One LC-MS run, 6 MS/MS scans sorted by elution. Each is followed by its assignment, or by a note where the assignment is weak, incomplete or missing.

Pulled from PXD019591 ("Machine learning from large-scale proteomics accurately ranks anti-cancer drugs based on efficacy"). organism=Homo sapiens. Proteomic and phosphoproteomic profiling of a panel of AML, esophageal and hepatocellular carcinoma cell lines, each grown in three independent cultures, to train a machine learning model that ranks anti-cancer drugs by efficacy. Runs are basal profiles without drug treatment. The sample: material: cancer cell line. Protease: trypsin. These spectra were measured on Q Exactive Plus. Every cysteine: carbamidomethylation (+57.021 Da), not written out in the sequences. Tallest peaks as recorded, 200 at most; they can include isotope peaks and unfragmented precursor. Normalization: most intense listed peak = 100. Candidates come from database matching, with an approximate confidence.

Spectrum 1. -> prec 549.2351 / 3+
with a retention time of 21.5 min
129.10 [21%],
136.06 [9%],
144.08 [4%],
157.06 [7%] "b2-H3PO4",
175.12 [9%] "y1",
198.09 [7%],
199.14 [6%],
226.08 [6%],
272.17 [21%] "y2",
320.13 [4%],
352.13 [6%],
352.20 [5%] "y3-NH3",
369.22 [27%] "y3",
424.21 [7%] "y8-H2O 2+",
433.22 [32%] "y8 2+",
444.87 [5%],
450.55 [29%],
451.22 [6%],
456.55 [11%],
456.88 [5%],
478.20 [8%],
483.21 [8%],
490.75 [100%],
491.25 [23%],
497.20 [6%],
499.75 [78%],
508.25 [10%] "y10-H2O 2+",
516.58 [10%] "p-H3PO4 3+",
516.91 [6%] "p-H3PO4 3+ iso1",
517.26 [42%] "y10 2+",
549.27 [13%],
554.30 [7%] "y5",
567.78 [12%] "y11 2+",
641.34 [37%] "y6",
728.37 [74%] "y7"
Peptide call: SS[Phospho]QETPAHSSGQPPR 50%; else S[Phospho]SQETPAHSSGQPPR 40%; else SSQET[Phospho]PAHSSGQPPR 5%
Localization is not certain.
Observed mass: 1644.683 Da

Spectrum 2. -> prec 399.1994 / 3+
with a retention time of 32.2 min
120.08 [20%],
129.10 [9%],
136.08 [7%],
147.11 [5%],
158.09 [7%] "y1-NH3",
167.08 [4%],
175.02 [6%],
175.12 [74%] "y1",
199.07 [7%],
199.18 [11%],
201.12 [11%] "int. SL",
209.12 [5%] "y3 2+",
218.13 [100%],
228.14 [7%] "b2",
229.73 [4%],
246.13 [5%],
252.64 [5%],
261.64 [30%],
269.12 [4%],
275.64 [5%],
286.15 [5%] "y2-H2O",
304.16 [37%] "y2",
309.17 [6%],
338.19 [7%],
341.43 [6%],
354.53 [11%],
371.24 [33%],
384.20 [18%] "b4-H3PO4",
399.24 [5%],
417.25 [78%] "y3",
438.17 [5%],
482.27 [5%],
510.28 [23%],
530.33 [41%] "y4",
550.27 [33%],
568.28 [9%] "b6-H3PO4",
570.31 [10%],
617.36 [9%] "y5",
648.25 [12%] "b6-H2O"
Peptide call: RAS[Phospho]SPSLIER 50%; else RASS[Phospho]PSLIER 50%
Localization is not certain.
Observed mass: 1194.576 Da

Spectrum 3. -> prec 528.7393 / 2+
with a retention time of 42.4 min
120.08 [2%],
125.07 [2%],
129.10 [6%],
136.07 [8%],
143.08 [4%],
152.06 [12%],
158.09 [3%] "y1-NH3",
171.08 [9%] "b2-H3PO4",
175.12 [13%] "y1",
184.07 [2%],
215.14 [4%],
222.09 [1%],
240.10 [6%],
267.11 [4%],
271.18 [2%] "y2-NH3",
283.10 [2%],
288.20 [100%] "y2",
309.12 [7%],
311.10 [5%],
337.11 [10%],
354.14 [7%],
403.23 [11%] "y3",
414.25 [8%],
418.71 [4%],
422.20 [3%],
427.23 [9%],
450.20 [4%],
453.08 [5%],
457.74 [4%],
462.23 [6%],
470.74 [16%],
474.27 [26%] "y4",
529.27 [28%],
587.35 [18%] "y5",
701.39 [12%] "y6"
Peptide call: ST[Phospho]SNLADLR 60%; else S[Phospho]TSNLADLR 35%; else STS[Phospho]NLADLR 5%
Localization is not certain.
Observed mass: 1055.464 Da

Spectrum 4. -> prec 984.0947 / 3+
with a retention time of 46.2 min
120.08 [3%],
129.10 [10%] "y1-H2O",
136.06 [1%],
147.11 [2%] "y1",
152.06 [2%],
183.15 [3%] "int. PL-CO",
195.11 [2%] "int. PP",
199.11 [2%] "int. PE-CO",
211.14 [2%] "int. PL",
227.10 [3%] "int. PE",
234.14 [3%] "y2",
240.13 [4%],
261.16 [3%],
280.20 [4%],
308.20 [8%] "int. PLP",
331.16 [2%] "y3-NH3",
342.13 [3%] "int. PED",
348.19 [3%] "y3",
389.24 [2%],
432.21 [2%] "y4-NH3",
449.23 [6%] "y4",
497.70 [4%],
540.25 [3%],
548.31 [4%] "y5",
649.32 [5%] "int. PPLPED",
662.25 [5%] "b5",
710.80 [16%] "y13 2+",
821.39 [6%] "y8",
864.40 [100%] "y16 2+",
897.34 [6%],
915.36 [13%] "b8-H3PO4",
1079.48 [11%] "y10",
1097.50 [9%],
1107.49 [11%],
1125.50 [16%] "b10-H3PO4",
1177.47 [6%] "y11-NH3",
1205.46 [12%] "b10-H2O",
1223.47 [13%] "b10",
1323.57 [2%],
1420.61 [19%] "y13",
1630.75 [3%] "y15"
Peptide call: ERECSPSS[Phospho]PLPPLPEDEEGSEVTNSK 70%; else ERECSPS[Phospho]SPLPPLPEDEEGSEVTNSK 25%
Localization is not certain.
Observed mass: 2949.262 Da

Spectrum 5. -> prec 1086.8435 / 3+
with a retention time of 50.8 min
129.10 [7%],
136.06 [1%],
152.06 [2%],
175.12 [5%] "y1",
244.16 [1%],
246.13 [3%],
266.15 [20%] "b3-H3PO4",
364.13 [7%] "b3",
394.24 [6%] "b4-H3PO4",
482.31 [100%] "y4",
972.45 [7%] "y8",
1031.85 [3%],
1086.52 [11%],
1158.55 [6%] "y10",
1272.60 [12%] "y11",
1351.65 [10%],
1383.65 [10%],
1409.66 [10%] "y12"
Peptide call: S[Phospho]PVKPM[Oxidation]DSITSPSIAELHNSVTNCDPPLR 90%
Elemental formula: C134H221N38O50PS2
Backbone bonds with an ion: 7 of 28
Observed mass: 3257.509 Da

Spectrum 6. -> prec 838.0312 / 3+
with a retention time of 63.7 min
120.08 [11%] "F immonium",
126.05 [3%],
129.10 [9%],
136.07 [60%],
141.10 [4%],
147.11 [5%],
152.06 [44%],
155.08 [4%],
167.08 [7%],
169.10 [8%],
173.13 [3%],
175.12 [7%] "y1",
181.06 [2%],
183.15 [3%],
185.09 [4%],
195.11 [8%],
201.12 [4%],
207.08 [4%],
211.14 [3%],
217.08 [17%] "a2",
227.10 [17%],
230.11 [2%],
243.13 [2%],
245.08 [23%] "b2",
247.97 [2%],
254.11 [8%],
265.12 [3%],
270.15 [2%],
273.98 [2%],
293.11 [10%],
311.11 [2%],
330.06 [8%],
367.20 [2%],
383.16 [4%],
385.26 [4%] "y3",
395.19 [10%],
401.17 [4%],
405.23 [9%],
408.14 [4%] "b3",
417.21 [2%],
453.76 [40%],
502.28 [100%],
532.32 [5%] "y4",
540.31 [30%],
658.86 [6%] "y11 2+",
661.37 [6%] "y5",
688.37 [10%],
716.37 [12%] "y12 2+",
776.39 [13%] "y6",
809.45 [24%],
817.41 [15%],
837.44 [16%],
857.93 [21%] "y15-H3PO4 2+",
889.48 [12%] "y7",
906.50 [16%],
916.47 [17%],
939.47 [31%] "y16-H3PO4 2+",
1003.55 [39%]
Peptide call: DEYEYVS[Phospho]DDGELKIDEFPIR 80%; else DEYEY[Phospho]VSDDGELKIDEFPIR 15%
Localization is not certain.
Observed mass: 2511.072 Da